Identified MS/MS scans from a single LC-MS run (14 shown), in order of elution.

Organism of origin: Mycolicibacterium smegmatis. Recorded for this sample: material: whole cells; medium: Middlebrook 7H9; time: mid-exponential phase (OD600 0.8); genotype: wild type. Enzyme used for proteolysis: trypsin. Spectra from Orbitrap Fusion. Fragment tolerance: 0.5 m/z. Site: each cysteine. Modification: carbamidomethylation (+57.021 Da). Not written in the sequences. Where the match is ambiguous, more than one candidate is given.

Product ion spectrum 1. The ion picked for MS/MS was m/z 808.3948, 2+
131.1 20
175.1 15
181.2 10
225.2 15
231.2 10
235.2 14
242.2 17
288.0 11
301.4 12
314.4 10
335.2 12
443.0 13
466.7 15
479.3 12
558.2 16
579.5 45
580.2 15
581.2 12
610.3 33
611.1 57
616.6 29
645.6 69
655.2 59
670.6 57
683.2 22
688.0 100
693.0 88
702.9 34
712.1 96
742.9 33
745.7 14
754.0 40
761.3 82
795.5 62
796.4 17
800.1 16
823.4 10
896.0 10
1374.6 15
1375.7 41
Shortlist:
1) LQPESEHPHGLSER [90%]
Source protein: Probable phosphoketolase (MSMEI_3526, I7GBR0)
Protein's organism: Mycolicibacterium smegmatis
Explained peaks: y1 (175.1) | b2-NH3 (225.2) | b2 (242.2) | y8(2+) (466.7) | y12(2+) (688.0) | y7 (795.5) | y7 M+1 (796.4) | y12 (1374.6)

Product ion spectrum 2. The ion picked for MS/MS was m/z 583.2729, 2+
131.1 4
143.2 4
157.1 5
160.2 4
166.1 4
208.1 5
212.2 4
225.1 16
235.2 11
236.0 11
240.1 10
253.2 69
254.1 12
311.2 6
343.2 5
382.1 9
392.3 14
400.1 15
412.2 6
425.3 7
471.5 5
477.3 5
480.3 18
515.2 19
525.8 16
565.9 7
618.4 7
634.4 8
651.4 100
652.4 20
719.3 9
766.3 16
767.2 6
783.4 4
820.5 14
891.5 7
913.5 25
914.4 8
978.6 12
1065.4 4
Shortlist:
1) DHFDPEHLR [99%]
Source protein: Putative Rieske 2Fe-2S iron-sulfur protein MSMEG_6410/MSMEI_6242 (MSMEG_6410, A0R635)
Protein's organism: Mycolicibacterium smegmatis
Explained peaks: y1-H2O (157.1) | a2 (225.1) | b2-H2O (235.2) | b2 (253.2) | b3-H2O (382.1) | b3 (400.1) | y3 (425.3) | b4 (515.2) | y8(2+) (525.8) | y5-NH3 (634.4) | y5 (651.4) | y5 M+1 (652.4) | y6 (766.3) | y6 M+1 (767.2) | y7 (913.5) | y7 M+1 (914.4)

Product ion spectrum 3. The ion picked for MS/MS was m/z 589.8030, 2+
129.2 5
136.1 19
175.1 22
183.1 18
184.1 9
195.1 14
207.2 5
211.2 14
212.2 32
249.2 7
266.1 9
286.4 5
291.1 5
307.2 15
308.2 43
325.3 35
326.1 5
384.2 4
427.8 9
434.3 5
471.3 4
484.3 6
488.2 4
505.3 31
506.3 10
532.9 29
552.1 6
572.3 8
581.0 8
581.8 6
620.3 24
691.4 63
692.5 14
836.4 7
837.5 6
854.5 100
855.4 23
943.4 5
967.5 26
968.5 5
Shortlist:
1) NPLYADAMKR [99%]
Source protein: Beta-ketoadipyl CoA thiolase (MSMEG_5273, A0R2Y1)
Protein's organism: Mycolicibacterium smegmatis
Explained peaks: imm. Y (136.1) | y1 (175.1) | b2-NH3 (195.1) | b2 (212.2) | b3-H2O (307.2) | b3-NH3 (308.2) | b3 (325.3) | y7(2+) (427.8) | y3 (434.3) | b4-NH3 (471.3) | y8(2+) (484.3) | y4 (505.3) | y4 M+1 (506.3) | y9(2+) (532.9) | p-H2O(2+) (581.0) | y5 (620.3) | y6 (691.4) | y6 M+1 (692.5) | y7-H2O (836.4) | y7 (854.5) | y7 M+1 (855.4) | y8 (967.5) | y8 M+1 (968.5)

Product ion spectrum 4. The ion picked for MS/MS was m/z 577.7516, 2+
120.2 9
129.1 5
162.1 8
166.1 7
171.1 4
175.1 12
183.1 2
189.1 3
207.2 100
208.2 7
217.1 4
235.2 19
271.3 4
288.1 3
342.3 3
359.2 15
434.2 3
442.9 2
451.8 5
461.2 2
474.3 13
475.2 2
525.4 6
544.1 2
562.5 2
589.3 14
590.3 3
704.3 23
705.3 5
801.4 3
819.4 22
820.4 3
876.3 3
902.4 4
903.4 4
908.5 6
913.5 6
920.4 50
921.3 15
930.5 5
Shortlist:
1) SFTDDDDALR [99%]
Explained peaks: imm. F (120.2) | y1 (175.1) | a2 (207.2) | b2-H2O (217.1) | b2 (235.2) | y2-NH3 (271.3) | y2 (288.1) | y3-NH3 (342.3) | y3 (359.2) | y4 (474.3) | y4 M+1 (475.2) | y5 (589.3) | y5 M+1 (590.3) | y6 (704.3) | y6 M+1 (705.3) | y7-H2O (801.4) | y7 (819.4) | y7 M+1 (820.4) | y8-H2O (902.4) | y8-NH3 (903.4) | y8 (920.4) | y8 M+1 (921.3)

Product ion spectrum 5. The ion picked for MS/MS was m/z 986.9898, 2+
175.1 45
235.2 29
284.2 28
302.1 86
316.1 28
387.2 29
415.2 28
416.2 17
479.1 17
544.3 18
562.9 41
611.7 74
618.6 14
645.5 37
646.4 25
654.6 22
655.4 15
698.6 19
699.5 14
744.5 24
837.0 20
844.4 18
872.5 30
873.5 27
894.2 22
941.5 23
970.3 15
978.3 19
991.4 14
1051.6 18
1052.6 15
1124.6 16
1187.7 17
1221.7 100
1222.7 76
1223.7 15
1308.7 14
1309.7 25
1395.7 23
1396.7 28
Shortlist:
1) VSDLYSSPHDQVTQQLR [99%]
Source protein: Major membrane protein I (MMP-I) (MSMEI_4424, I7FQA7)
Protein's organism: Mycolicibacterium smegmatis
Explained peaks: y1 (175.1) | b3-H2O (284.2) | b3 (302.1) | a4 (387.2) | b4 (415.2) | y3 (416.2) | y4 (544.3) | y9(2+) (562.9) | y10(2+) (611.7) | y5 (645.5) | y12(2+) (698.6) | y6 (744.5) | y7 (872.5) | y15(2+) (894.2) | p-H2O(2+) (978.3) | y9 (1124.6) | y10 (1221.7) | y10 M+1 (1222.7) | y11 (1308.7) | y12 (1395.7)

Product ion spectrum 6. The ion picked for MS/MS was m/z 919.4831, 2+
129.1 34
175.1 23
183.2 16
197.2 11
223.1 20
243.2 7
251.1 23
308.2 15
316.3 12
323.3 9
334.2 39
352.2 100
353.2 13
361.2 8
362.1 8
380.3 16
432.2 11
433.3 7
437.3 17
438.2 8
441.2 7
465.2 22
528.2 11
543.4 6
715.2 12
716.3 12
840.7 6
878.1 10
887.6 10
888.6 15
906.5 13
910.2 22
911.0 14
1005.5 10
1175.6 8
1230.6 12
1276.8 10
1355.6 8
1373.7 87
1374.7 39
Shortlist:
1) ITHLPTGIVVTCQNER [90%]
Source protein: Peptide chain release factor 1 (prfA, A0R214)
Protein's organism: Mycolicibacterium smegmatis
Explained peaks: y1 (175.1) | b2-H2O (197.2) | b3-H2O (334.2) | b3 (352.2) | b3 M+1 (353.2) | a4 (437.3) | b4 (465.2) | y4-H2O (528.2) | y7 (906.5) | y8 (1005.5) | y10 (1175.6) | y11 (1276.8) | y12-H2O (1355.6) | y12 (1373.7) | y12 M+1 (1374.7)

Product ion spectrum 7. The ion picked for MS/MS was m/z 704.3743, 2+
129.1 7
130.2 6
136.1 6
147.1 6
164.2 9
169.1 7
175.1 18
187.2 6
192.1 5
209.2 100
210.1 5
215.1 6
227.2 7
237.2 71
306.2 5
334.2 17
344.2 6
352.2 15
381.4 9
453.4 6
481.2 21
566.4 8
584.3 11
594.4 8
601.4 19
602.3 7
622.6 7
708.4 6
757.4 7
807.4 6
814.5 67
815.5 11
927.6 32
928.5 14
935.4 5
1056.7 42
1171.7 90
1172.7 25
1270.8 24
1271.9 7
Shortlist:
1) HVDEIGGVPVVMR [99%]
Source protein: Dihydroxy-acid dehydratase (ilvD, I7FCR6)
Protein's organism: Mycolicibacterium smegmatis
Explained peaks: y1 (175.1) | a2 (209.2) | b2 (237.2) | y2 (306.2) | b3-H2O (334.2) | b3 (352.2) | b4 (481.2) | a5 (566.4) | y5-NH3 (584.3) | b5 (594.4) | y5 (601.4) | y5 M+1 (602.3) | b7 (708.4) | y7 (757.4) | b8 (807.4) | y8 (814.5) | y8 M+1 (815.5) | y9 (927.6) | y9 M+1 (928.5) | y10 (1056.7) | y11 (1171.7) | y11 M+1 (1172.7) | y12 (1270.8) | y12 M+1 (1271.9)

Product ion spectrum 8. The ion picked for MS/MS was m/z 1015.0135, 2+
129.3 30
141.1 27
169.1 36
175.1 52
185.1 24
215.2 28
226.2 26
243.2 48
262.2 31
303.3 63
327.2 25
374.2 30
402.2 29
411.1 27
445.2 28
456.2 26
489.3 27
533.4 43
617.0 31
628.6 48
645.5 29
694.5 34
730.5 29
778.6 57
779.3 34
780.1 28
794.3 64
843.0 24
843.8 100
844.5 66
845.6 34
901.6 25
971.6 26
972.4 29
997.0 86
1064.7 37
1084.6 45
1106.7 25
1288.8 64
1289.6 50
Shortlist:
1) LEAGQSETELNNDLLVGAR [90%]
Source protein: Alpha-1,4-glucan:maltose-1-phosphate maltosyltransferase (glgE, Q9RP48)
Protein's organism: Mycolicibacterium smegmatis
Explained peaks: y1 (175.1) | a2 (215.2) | b2 (243.2) | y3 (303.3) | y4 (402.2) | y6 (628.6) | y9 (971.6) | y10 (1084.6)

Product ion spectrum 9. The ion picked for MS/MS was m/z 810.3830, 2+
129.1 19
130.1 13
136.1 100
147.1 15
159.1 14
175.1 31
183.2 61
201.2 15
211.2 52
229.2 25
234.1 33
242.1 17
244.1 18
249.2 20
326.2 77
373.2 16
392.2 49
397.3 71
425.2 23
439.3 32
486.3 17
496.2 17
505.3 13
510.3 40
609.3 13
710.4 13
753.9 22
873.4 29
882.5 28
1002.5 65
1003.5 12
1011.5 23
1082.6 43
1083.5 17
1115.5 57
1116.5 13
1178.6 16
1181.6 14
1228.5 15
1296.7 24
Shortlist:
1) LDYLIENEYYER [99%]
Source protein: Ribonucleoside-diphosphate reductase subunit alpha 1 (nrdE1, P0CG99)
Protein's organism: Mycolicibacterium smegmatis
Explained peaks: imm. Y (136.1) | y1 (175.1) | a2 (201.2) | b2-H2O (211.2) | b2 (229.2) | b3 (392.2) | b4 (505.3) | y11(2+) (753.9) | y6 (873.4) | y7 (1002.5) | y7 M+1 (1003.5) | y8 (1115.5) | y8 M+1 (1116.5) | y9 (1228.5)

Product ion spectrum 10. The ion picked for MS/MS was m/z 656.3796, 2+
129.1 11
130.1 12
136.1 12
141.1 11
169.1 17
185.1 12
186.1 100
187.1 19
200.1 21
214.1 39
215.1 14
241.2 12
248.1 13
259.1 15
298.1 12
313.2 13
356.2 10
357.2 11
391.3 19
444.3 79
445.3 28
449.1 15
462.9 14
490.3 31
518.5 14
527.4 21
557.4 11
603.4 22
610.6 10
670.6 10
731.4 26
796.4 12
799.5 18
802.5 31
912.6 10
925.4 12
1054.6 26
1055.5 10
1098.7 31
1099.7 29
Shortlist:
1) NVGEIELLPVTK [99%]
Explained peaks: y1-H2O (129.1) | y1-NH3 (130.1) | a2 (186.1) | b2 (214.1) | y2 (248.1) | y7-H2O(2+) (391.3) | y4 (444.3) | y4 M+1 (445.3) | y5 (557.4) | y6 (670.6) | y7 (799.5) | y8 (912.6) | y10 (1098.7)

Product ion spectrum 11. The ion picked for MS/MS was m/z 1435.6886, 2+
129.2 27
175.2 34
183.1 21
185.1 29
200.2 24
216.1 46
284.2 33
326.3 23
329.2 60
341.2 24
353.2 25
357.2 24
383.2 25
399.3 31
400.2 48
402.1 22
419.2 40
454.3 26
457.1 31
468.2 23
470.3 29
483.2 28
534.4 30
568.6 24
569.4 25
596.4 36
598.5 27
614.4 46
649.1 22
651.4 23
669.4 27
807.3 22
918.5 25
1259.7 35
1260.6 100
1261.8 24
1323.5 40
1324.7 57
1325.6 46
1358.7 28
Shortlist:
1) SQLALTWGTETFIVPQM[+15.9949]SNTDDMIR [90%]
Source protein: Pyruvate kinase (pyk, I7GAS3)
Protein's organism: Mycolicibacterium smegmatis
Explained peaks: y1 (175.2) | b2 (216.1) | b3 (329.2) | b4-NH3 (383.2) | b4 (400.2) | y3 (419.2) | y4 (534.4) | b6 (614.4) | y11 (1323.5)

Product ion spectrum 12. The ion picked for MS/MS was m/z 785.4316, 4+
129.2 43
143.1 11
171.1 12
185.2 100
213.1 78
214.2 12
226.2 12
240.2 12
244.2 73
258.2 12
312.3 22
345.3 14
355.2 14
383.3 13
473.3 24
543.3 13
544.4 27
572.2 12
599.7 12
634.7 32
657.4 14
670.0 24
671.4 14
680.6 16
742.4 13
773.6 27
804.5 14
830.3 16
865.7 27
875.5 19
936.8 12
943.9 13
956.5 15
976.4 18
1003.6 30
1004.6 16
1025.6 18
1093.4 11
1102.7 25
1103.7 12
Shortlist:
1) IVVAADADKAALEAAALADEKVQAFLAGATPK [99%]
Source protein: Leucine--tRNA ligase (leuS, A0R7H5)
Protein's organism: Mycolicibacterium smegmatis
Explained peaks: y1-H2O (129.2) | a2 (185.2) | b2 (213.1) | y2-H2O (226.2) | y2 (244.2) | b3 (312.3) | y3 (345.3) | b4 (383.3) | y5 (473.3) | y6 (544.4) | b13(2+) (634.7) | y7 (657.4) | b14(2+) (670.0) | y13(2+) (680.6) | y15(2+) (773.6) | y8 (804.5) | y16(2+) (830.3) | y17(2+) (865.7) | y9 (875.5) | y19(2+) (936.8) | y30(3+) (976.4) | y10 (1003.6) | y10 M+1 (1004.6) | b11 (1025.6) | y22(2+) (1093.4) | y11 (1102.7) | y11 M+1 (1103.7)

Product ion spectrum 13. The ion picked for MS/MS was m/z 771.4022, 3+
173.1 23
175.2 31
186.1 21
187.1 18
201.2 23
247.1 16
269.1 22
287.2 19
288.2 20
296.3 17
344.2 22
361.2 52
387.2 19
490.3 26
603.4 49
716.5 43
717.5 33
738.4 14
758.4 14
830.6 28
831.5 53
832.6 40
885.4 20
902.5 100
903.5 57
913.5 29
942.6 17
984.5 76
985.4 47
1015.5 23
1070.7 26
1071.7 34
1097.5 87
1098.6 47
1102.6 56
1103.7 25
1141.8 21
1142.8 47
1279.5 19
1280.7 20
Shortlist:
1) VFADDHDLALISIADLIEWR [99%]
Source protein: Riboflavin biosynthesis protein RibBA (ribAB, I7GAE8)
Protein's organism: Mycolicibacterium smegmatis
Explained peaks: y1 (175.2) | b2 (247.1) | y2-NH3 (344.2) | y2 (361.2) | y3 (490.3) | y4 (603.4) | y5 (716.5) | y19(3+) (738.4) | y6 (831.5) | y7-NH3 or a8 (885.4) | y7 (902.5) | y7 M+1 (903.5) | b8 (913.5) | b9 (984.5) | b9 M+1 (985.4) | y8 (1015.5) | b10 (1097.5) | b10 M+1 (1098.6) | y9 (1102.6) | y9 M+1 (1103.7)

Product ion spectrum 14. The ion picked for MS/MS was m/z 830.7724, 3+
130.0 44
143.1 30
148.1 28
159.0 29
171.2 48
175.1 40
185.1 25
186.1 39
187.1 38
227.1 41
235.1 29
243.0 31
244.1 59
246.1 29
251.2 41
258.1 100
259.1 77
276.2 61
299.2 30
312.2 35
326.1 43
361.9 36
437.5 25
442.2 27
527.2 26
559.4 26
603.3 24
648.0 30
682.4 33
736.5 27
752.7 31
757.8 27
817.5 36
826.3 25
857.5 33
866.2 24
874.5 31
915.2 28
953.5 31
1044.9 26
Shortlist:
1) GQYWIHPALPEVIENALLGLQE [90%]
Source protein: Pyridine nucleotide-disulfide oxidoreductase dimerization region (gorA, I7G0D4)
Protein's organism: Mycolicibacterium smegmatis
Explained peaks: y1 (148.1) | imm. W (159.0) | b2 (186.1) | y2 (276.2) | y5 (559.4) | b13(2+) (752.7) | b14(2+) (817.5) | y8 (857.5) | b15(2+) (874.5) | b8 (953.5)